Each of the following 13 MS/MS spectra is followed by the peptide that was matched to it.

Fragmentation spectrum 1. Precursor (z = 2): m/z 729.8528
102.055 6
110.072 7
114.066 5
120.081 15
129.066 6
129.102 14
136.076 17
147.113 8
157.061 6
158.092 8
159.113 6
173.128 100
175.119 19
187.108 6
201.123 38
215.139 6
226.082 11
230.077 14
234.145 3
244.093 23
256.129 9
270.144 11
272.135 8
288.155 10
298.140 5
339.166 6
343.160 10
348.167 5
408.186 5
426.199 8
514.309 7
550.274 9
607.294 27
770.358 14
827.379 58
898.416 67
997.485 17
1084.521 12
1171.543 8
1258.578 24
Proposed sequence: SISSSVAGYGGGFGGR (99%)
Mods: none | Mass error: +0.8 ppm | Observed mass: 1457.691 Da
Assigned peaks: 120.081 = immonium F, 129.066 = internal AG, 136.076 = immonium Y, 158.092 = y1-NH3, 159.113 = internal SV-CO, 173.128 = a2, 175.119 = y1, 187.108 = internal SV, 201.123 = b2, 270.144 = b3-H2O, 272.135 = y3-NH3, 288.155 = b3, 550.274 = y6, 607.294 = y7, 770.358 = y8, 827.379 = y9, 898.416 = y10, 997.485 = y11, 1084.521 = y12, 1171.543 = y13, 1258.578 = y14

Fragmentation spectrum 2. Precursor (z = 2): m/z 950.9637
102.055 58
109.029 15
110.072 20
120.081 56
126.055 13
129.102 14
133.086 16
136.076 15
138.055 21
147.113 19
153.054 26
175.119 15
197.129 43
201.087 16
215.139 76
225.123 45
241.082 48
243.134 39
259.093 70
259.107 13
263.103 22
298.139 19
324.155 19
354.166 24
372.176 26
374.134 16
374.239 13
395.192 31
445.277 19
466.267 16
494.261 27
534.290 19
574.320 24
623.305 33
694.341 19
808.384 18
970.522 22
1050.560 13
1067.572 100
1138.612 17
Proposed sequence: ELEEFDAPPEAVEANLK (99%)
Mods: none | Mass error: +1.4 ppm | Observed mass: 1899.913 Da
Assigned peaks: 102.055 = a1, 120.081 = immonium F, 129.102 = y1-H2O, 147.113 = y1, 201.087 = internal EA, 215.139 = a2, 225.123 = b2-H2O, 241.082 = internal EE-H2O, 243.134 = b2, 259.093 = internal EE, 263.103 = internal FD, 298.139 = internal PEA, 324.155 = internal PPE, 354.166 = b3-H2O, 372.176 = b3, 374.239 = y3, 395.192 = internal APPE, 445.277 = y4, 494.261 = internal PPEAV, 534.290 = y10²⁺, 574.320 = y5, 623.305 = internal PPEAVE, 970.522 = y9, 1067.572 = y10, 1138.612 = y11

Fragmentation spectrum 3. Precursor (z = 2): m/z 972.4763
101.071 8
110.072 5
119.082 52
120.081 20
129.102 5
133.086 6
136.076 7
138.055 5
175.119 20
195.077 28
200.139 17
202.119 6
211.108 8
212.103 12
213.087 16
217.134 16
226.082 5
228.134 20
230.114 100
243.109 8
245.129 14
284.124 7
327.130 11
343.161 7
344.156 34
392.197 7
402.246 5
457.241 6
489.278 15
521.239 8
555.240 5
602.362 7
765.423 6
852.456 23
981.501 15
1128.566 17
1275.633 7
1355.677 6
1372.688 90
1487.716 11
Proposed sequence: TQNLDPFFESYISNLR (99%)
Mods: none | Mass error: -2.3 ppm | Observed mass: 1942.938 Da
Assigned peaks: 101.071 = immonium Q, 120.081 = immonium F, 136.076 = immonium Y, 175.119 = y1, 200.139 = internal NL-CO, 202.119 = a2, 212.103 = b2-H2O, 213.087 = b2-NH3, 217.134 = internal PF-CO, 228.134 = internal NL, 230.114 = b2, 243.109 = internal QN, 245.129 = internal PF, 327.130 = b3-NH3, 343.161 = internal NLD, 344.156 = b3, 392.197 = internal PFF, 402.246 = y3, 457.241 = b4, 489.278 = y4, 521.239 = internal PFFE, 555.240 = b5-NH3, 602.362 = y5, 765.423 = y6, 852.456 = y7, 981.501 = y8, 1128.566 = y9, 1275.633 = y10, 1372.688 = y11, 1487.716 = y12

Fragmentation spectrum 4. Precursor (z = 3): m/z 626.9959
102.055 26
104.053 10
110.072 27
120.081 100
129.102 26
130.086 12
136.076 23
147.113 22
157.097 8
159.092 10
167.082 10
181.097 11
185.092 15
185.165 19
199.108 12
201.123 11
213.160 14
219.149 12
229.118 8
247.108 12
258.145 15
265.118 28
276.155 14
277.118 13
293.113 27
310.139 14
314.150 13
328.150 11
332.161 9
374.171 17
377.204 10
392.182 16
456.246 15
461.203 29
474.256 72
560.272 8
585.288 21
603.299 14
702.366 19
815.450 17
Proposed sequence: EYVLPSFEVLVEPTEK (99%)
Mods: none | Mass error: -0.2 ppm | Observed mass: 1877.966 Da
Assigned peaks: 102.055 = a1, 120.081 = immonium F, 129.102 = y1-H2O, 130.086 = y1-NH3, 136.076 = immonium Y, 147.113 = y1, 157.097 = internal PS-CO, 167.082 = internal PS-H2O, 181.097 = internal PT-H2O, 185.092 = internal PS, 185.165 = internal VL-CO, 199.108 = internal PT, 213.160 = internal VL, 229.118 = y4-NH3²⁺, 258.145 = y2-H2O, 265.118 = a2, 276.155 = y2, 277.118 = internal FE, 293.113 = b2, 310.139 = internal EPT-H2O, 314.150 = internal PSF-H2O, 328.150 = internal EPT, 332.161 = internal PSF, 374.171 = b3-H2O, 377.204 = y3, 392.182 = b3, 456.246 = y4-H2O, 461.203 = internal PSFE, 474.256 = y4, 560.272 = internal PSFEV, 585.288 = y5-H2O, 603.299 = y5, 702.366 = y6, 815.450 = y7

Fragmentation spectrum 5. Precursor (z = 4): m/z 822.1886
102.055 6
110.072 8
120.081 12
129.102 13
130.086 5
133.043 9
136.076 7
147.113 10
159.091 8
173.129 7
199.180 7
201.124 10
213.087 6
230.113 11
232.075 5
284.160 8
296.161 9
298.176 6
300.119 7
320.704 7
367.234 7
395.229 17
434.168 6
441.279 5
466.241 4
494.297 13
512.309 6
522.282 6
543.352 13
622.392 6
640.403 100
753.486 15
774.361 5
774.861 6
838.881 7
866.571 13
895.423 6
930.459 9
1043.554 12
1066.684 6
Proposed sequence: KEHTFSSLLC(cam)ASDAELSETLSLLLPPTVVK (90%)
Mods: carbamidomethylation on C10 | Mass error: +1.2 ppm | Observed mass: 3284.725 Da
Assigned peaks: 102.055 = immonium E, 110.072 = immonium H, 120.081 = immonium F, 129.102 = y1-H2O, 130.086 = y1-NH3, 133.043 = immonium C(cam), 147.113 = y1, 173.129 = y3²⁺, 201.124 = internal SL, 232.075 = internal C(cam)A, 296.161 = internal PPT, 298.176 = internal PTV, 320.704 = y6²⁺, 395.229 = internal PPTV, 494.297 = internal PPTVV, 522.282 = b9²⁺, 543.352 = y5, 622.392 = y6-H2O, 640.403 = y6, 753.486 = y7, 774.361 = b14²⁺, 774.861 = b14²⁺ isotope, 838.881 = b15²⁺, 866.571 = y8, 895.423 = b16²⁺, 930.459 = b8, 1043.554 = b9, 1066.684 = y10

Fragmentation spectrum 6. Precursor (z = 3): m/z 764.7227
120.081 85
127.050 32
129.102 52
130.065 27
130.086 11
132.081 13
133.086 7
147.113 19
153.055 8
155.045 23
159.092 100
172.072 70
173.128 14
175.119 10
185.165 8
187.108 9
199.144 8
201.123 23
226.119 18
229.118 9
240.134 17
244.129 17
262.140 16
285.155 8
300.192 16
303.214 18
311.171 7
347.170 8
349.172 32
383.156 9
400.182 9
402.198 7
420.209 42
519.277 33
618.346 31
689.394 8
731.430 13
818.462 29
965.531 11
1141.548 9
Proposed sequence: GNLDVDKLNGDWFSIVVASDK (99%)
Mods: none | Mass error: +1.3 ppm | Observed mass: 2291.146 Da
Assigned peaks: 120.081 = immonium F, 129.102 = y1-H2O, 130.086 = y1-NH3, 147.113 = y1, 155.045 = b2-NH3, 159.092 = immonium W, 172.072 = b2, 173.128 = internal SI-CO, 199.144 = internal VV, 201.123 = internal SI, 229.118 = internal LD, 244.129 = y2-H2O, 262.140 = y2, 285.155 = b3, 300.192 = internal SIV, 349.172 = y3, 383.156 = b4-NH3, 400.182 = b4, 402.198 = y4-H2O, 420.209 = y4, 519.277 = y5, 618.346 = y6, 731.430 = y7, 818.462 = y8, 965.531 = y9, 1141.548 = b11

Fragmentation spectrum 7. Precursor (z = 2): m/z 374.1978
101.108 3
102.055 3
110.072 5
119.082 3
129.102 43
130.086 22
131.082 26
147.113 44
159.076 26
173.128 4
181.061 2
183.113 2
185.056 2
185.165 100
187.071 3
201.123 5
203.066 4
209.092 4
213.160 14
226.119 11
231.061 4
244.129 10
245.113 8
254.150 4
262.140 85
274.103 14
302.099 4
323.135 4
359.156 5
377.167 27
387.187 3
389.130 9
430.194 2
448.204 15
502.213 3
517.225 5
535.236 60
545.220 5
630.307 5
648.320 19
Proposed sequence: VLSADDK (99%)
Mods: none | Mass error: +0.0 ppm | Observed mass: 746.381 Da
Assigned peaks: 101.108 = immonium K, 129.102 = y1-H2O, 130.086 = y1-NH3, 131.082 = internal SA-CO, 147.113 = y1, 159.076 = internal SA, 173.128 = internal LS-CO, 183.113 = internal LS-H2O, 185.165 = a2, 187.071 = internal AD, 201.123 = internal LS, 203.066 = internal DD-CO, 213.160 = b2, 231.061 = internal DD, 244.129 = y2-H2O, 245.113 = y2-NH3, 262.140 = y2, 274.103 = internal SAD, 302.099 = internal ADD, 359.156 = y3-H2O, 377.167 = y3, 387.187 = internal LSAD, 389.130 = internal SADD, 430.194 = y4-H2O, 448.204 = y4, 517.225 = y5-H2O, 535.236 = y5, 630.307 = y6-H2O, 648.320 = y6

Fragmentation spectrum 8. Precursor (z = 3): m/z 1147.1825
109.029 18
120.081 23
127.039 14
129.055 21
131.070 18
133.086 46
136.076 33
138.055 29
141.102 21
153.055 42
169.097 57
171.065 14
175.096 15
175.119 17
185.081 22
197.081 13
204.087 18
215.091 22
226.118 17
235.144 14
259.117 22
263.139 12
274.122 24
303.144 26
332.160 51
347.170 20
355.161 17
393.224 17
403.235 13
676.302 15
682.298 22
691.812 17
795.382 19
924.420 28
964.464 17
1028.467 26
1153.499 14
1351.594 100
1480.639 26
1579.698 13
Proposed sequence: LC(cam)M(ox)AALSHQPQEFPAYVEPTNDEIC(cam)EAFR (90%)
Mods: carbamidomethylation on C2, oxidation on M3 and carbamidomethylation on C25 | Mass error: -1.8 ppm | Observed mass: 3438.526 Da
Assigned peaks: 120.081 = immonium F, 136.076 = immonium Y, 141.102 = internal PA-CO, 169.097 = internal PA, 175.119 = y1, 226.118 = internal QP, 235.144 = internal YV-CO, 263.139 = internal YV, 274.122 = b2, 332.160 = internal PAY, 355.161 = internal PQE, 393.224 = y3, 682.298 = y5, 691.812 = b12²⁺, 795.382 = y6, 924.420 = y7, 964.464 = b9-CH4SO, 1028.467 = b9, 1153.499 = y9, 1351.594 = y11, 1480.639 = y12, 1579.698 = y13

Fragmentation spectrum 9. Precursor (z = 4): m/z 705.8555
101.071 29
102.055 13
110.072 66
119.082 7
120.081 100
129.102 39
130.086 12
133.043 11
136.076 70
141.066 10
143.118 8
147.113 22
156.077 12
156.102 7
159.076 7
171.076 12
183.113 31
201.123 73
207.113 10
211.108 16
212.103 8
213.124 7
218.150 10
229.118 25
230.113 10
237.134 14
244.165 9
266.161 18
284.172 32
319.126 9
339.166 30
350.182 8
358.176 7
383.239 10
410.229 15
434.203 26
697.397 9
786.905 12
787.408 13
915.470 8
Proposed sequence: EVFSTQADLSGITGDKDLM(ox)VSQVVHK (90%)
Mods: oxidation on M19 | Mass error: -2.9 ppm | Observed mass: 2819.393 Da
Assigned peaks: 101.071 = immonium Q, 102.055 = a1, 110.072 = immonium H, 120.081 = immonium F, 129.102 = y1-H2O, 130.086 = y1-NH3, 141.066 = internal TG-H2O, 147.113 = y1, 159.076 = internal TG, 201.123 = a2, 211.108 = b2-H2O, 212.103 = internal TQ-H2O, 229.118 = b2, 230.113 = internal TQ, 237.134 = internal VH, 266.161 = y7³⁺, 284.172 = y2, 358.176 = b3-H2O, 383.239 = y3, 697.397 = y6, 786.905 = y14²⁺, 787.408 = y14²⁺ isotope, 915.470 = y17²⁺

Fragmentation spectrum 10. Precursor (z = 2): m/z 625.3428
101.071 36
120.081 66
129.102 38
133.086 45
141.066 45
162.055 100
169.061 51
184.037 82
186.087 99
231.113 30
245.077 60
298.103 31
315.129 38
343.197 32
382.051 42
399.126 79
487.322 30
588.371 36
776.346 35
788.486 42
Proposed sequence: ANEFTVTLQVK (99%)
Mods: none | Mass error: -0.3 ppm | Observed mass: 1248.671 Da
Assigned peaks: 101.071 = immonium Q, 120.081 = immonium F, 129.102 = y1-H2O, 169.061 = b2-NH3, 186.087 = b2, 298.103 = b3-NH3, 315.129 = b3, 343.197 = internal TLQ, 487.322 = y4, 588.371 = y5, 788.486 = y7

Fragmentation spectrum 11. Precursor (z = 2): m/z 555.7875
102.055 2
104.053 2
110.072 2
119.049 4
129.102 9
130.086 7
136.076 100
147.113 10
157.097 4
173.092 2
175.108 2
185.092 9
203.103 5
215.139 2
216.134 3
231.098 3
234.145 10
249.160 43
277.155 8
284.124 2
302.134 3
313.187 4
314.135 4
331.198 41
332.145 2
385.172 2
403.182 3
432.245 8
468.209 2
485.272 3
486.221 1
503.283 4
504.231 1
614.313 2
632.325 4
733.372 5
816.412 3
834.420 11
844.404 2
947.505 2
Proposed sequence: YLTTEATPSK (99%)
Mods: none | Mass error: -0.0 ppm | Observed mass: 1109.560 Da
Assigned peaks: 102.055 = immonium E, 129.102 = y1-H2O, 130.086 = y1-NH3, 136.076 = immonium Y, 147.113 = y1, 157.097 = internal PS-CO, 173.092 = internal AT, 175.108 = internal TT-CO, 185.092 = internal PS, 203.103 = internal TT, 215.139 = internal LT, 216.134 = y2-H2O, 231.098 = internal TE, 234.145 = y2, 249.160 = a2, 277.155 = b2, 284.124 = internal TEA-H2O, 302.134 = internal TEA, 313.187 = y3-H2O, 314.135 = internal TTE-H2O, 331.198 = y3, 332.145 = internal TTE, 403.182 = internal TTEA, 432.245 = y4, 485.272 = y5-H2O, 503.283 = y5, 614.313 = y6-H2O, 632.325 = y6, 733.372 = y7, 816.412 = y8-H2O, 834.420 = y8, 947.505 = y9

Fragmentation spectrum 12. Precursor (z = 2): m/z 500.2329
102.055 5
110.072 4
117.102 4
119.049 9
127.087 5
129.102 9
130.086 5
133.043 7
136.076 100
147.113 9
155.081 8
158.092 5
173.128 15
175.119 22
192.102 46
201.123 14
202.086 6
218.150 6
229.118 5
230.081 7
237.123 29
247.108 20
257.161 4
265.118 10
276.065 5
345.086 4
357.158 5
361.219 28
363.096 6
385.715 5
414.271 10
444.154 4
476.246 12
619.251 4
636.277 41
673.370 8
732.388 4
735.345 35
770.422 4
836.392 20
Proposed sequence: YTVC(cam)DSVR (99%)
Mods: carbamidomethylation on C4 | Mass error: +2.1 ppm | Observed mass: 998.451 Da
Assigned peaks: 133.043 = immonium C(cam), 136.076 = immonium Y, 158.092 = y1-NH3, 173.128 = internal TV-CO, 175.119 = y1, 201.123 = internal TV, 237.123 = a2, 247.108 = b2-H2O, 257.161 = y2-NH3, 265.118 = b2, 276.065 = internal C(cam)D, 345.086 = internal C(cam)DS-H2O, 361.219 = y3, 363.096 = internal C(cam)DS, 476.246 = y4, 619.251 = y5-NH3, 636.277 = y5, 735.345 = y6, 836.392 = y7

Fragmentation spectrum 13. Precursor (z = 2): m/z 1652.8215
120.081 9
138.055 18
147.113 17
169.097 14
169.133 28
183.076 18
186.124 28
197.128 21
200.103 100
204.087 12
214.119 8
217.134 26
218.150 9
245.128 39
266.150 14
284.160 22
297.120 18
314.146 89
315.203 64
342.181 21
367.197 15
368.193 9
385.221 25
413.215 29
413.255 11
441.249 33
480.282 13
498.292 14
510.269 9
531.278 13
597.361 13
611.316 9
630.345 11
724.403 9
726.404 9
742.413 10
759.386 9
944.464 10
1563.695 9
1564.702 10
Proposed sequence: AQNVPFPVSTLVEFVIAATDC(cam)TGQEVTDPAK (90%)
Mods: carbamidomethylation on C21 | Mass error: -1.5 ppm | Observed mass: 3303.628 Da
Assigned peaks: 120.081 = immonium F, 147.113 = y1, 169.097 = internal PA, 169.133 = internal VP-CO, 183.076 = b2-NH3, 186.124 = internal NV-CO, 197.128 = internal VP, 200.103 = b2, 214.119 = internal NV, 217.134 = internal PF-CO, 218.150 = y2, 245.128 = internal PF, 266.150 = internal PVS-H2O, 284.160 = internal PVS, 297.120 = b3-NH3, 314.146 = b3, 315.203 = y3, 342.181 = internal PFP, 385.221 = a4, 413.215 = b4, 441.249 = internal VPFP, 498.292 = internal PVSTL, 510.269 = b5, 531.278 = y5, 597.361 = internal PVSTLV, 630.345 = y6, 759.386 = y7, 944.464 = y9, 1563.695 = y15, 1564.702 = y15 isotope

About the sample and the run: Species: Rattus norvegicus. Proteins were cut into peptides with trypsin.